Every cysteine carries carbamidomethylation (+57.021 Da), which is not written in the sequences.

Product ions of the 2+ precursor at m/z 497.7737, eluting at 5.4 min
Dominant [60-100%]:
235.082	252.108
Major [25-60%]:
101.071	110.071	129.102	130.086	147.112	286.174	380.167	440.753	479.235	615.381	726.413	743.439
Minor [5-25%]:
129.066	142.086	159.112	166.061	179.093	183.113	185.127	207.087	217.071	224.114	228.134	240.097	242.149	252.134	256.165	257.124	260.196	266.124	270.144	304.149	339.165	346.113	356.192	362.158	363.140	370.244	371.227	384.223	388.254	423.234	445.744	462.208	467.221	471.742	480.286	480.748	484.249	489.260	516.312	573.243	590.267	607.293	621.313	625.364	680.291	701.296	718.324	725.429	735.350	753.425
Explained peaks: 147.11: y1 +K, 260.20: y2 +L, 388.25: y3 +Q, 516.31: y4 +Q, 615.38: y5 +V, 743.44: y6 +Q, 440.75: y7^2 +H, 252.11: b2 +NH, 380.17: b3 +Q, 479.24: b4 +V, 607.29: b5 +Q, 304.15: b5^2, 735.35: b6 +Q, 129.10: y1-H2O, 130.09: y1-NH3, 370.24: y3-H2O, 371.23: y3-NH3, 726.41: y6-NH3, 235.08: b2-NH3, 362.16: b3-H2O, 363.14: b3-NH3, 462.21: b4-NH3, 590.27: b5-NH3, 718.32: b6-NH3, 224.11: a2, 489.26: precursor-NH3^2, 228.13: internal-QV, 242.15: internal-QL, 257.12: internal-QQ, 266.12: internal-HQ, 356.19: internal-QVQ, 484.25: internal-QVQQ, 101.07: immonium Q, 110.07: immonium H
Match: NHQVQQLK
Confidence: 99%
PTMs: none
Calculated monoisotopic mass: 993.5356 Da
Explained intensity: 74%
Protein's organism: Homo sapiens
Measured neutral mass: 993.533 Da
Order not fixed by the main ion series: none

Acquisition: Sample origin: Homo sapiens. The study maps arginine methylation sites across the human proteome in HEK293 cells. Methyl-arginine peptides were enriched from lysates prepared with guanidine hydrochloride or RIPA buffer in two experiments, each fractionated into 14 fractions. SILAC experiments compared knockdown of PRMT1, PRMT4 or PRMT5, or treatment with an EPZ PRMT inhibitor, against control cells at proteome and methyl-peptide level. The sample: strain: HEK293; material: cells; extract: total proteome; method: SILAC labelling; fraction: 03. The digesting enzyme was trypsin. The method of fragmentation was HCD.